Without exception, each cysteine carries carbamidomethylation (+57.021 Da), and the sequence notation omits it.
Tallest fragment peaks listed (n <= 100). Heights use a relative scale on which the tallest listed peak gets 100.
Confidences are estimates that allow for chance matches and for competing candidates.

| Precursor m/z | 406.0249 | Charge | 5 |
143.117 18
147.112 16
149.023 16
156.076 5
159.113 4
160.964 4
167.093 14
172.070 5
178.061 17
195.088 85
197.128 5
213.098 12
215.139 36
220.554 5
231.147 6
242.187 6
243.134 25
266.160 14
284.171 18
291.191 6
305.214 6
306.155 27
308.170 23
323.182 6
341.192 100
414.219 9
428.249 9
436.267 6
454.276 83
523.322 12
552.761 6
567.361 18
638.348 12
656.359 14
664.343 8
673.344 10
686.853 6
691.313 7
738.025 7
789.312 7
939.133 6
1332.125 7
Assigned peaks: 147.112 (y(1)), 284.171 (y(2)), 341.192 (y(3)), 454.276 (y(4)), 567.361 (y(5)), 686.853 (y(12)++), 638.348 (y(17)+++), 243.134 (b(2)), 266.160 (y(2)-H2O), 323.182 (y(3)-H2O), 436.267 (y(4)-H2O), 523.322 (b(5)-H2O), 664.343 (b(12)-H2O++), 215.139 (a(2)), 167.093 (int(GH-CO)), 172.070 (int(GN)), 195.088 (int(GH)), 242.187 (int(LK)), 308.170 (int(LGH)), 428.249 (int(ELKG))
Rank 1: IELKGIDFKEDGNILGHK
Certainty: near certain
Modifications: none | Chemical formula: C91H148N24O28 | Calculated monoisotopic mass: 2025.0895 Da | Precursor mass error: -0.7 ppm | Intensity explained: 71% | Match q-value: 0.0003 | Protein match: Green fluorescent protein (GFP, P42212) | Taxon: Aequorea victoria | Neutral mass: 2025.088 Da | Residues the ladder does not order: L3-I6, D7-N13

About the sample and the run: Sample organism: Flavobacterium johnsoniae. Recorded for this sample: strain: CJ1827 (streptomycin-resistant derivative of ATCC 17061); material: cell lysate; medium: Casitone Yeast Extract (CYE); extract: anti-GFP co-immunoprecipitation after DSSO cross-linking. The proteins were cleaved with trypsin. These spectra were measured on Q Exactive Plus. Where isotope peaks gave a fragment's charge, it was converted to its singly charged m/z.